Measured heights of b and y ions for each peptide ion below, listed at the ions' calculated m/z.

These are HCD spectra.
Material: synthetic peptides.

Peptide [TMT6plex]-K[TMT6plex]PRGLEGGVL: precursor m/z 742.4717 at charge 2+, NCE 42
132.102 13 y1
231.170 21 y2
505.847 9 b5 2+
570.369 59 b6 2+
587.428 100 b1
598.879 19 b7 2+
627.390 68 b8 2+
676.924 24 b9 2+
800.462 6 y8
840.582 4 b3
897.515 74 y9
1253.773 8 b8

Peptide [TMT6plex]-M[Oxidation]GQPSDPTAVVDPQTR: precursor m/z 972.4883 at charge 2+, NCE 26
175.119 2 y1
377.206 3 b1
501.278 100 y4
562.286 12 b3
616.305 2 y5
715.373 1 y6
746.370 1 b5
861.397 30 b6
885.479 1 y8
1083.579 33 y10
1130.535 1 b9
1198.606 1 y11
1229.603 1 b10
1328.672 2 b11
1382.691 8 y13
1443.699 28 b12
1567.771 1 y15

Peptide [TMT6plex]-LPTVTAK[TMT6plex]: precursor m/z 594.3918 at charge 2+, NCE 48
343.254 100 b1
376.276 63 y1
440.307 5 b2
447.313 51 y2
541.355 15 b3
548.361 56 y3
640.423 6 b4
647.429 20 y4
741.471 4 b5
748.477 14 y5
845.529 37 y6

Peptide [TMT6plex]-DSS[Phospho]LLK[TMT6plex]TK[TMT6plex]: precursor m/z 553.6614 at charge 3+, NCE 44
345.197 100 b1
376.276 69 y1
417.794 35 y3 2+
432.229 23 b2
474.336 23 y4 2+
477.323 85 y2
530.878 21 y5 2+
834.581 9 y3
947.665 4 y4

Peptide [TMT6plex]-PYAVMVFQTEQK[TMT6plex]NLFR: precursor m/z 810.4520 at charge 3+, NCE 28
175.119 53 y1
322.187 9 y2
490.286 22 b2
517.819 62 y6 2+
549.314 12 y4
561.323 25 b3
632.864 19 y8 2+
660.392 38 b4
696.893 12 y9 2+
770.428 31 y10 2+
791.432 100 b5
819.962 22 y11 2+
885.482 34 y12 2+
890.501 44 b6
935.016 34 y13 2+
941.021 22 b12 2+
970.535 19 y14 2+
1037.569 16 b7
1052.067 16 y15 2+
1054.584 12 b14 2+
1128.119 34 b15 2+
1264.721 12 y8

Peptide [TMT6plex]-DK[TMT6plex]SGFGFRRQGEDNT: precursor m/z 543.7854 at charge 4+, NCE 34
120.066 69 y1
234.108 8 y2
345.197 59 b1
351.731 21 b2 2+
395.247 15 b3 2+
423.758 100 b4 2+
451.927 28 b8 3+
488.234 3 y8 2+
497.292 54 b5 2+
503.961 38 b9 3+
525.803 92 b6 2+
565.655 8 b11 3+
599.337 26 b7 2+
608.669 23 b12 3+
609.982 46 y14 3+
647.011 49 b13 3+
685.025 26 b14 3+

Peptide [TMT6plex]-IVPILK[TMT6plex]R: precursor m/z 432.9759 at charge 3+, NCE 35
175.119 46 y1
266.692 3 y2 2+
323.234 3 y3 2+
343.254 34 b1
428.303 36 y5 2+
442.323 100 b2
477.837 32 y6 2+
532.377 2 y2
539.375 4 b3
561.904 32 b6 2+
645.461 3 y3
652.460 23 b4
758.545 2 y4
765.544 6 b5
855.598 29 y5
954.666 5 y6

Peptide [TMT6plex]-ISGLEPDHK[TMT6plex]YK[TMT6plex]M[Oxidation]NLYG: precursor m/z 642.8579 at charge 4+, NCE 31
239.103 12 y2
343.254 9 b1
430.286 3 b2
479.282 33 b9 3+
487.308 48 b3
497.620 3 y8 3+
533.636 9 b10 3+
539.790 21 b8 2+
543.306 24 y9 3+
600.392 73 b4
613.999 73 y11 3+
652.722 24 b11 3+
657.013 3 y12 3+
701.734 6 b12 3+
718.419 9 b9 2+
729.434 100 b5
739.748 12 b13 3+
745.926 15 y8 2+
777.443 15 b14 3+
814.455 12 y9 2+
871.969 6 y10 2+
920.495 24 y11 2+
941.514 27 b7
1133.586 6 y7

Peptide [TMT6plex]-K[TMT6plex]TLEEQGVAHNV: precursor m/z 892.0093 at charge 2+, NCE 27
232.129 4 y2
369.188 50 y3
440.225 31 y4
587.428 7 b1
596.315 7 y6
622.866 5 b7 2+
672.400 18 b8 2+
707.919 58 b9 2+
776.448 96 b10 2+
833.470 100 b11 2+
930.602 7 b4
1059.645 9 b5
1187.704 11 b6
1196.591 4 y11
1244.725 7 b7
1343.793 27 b8
1414.831 33 b9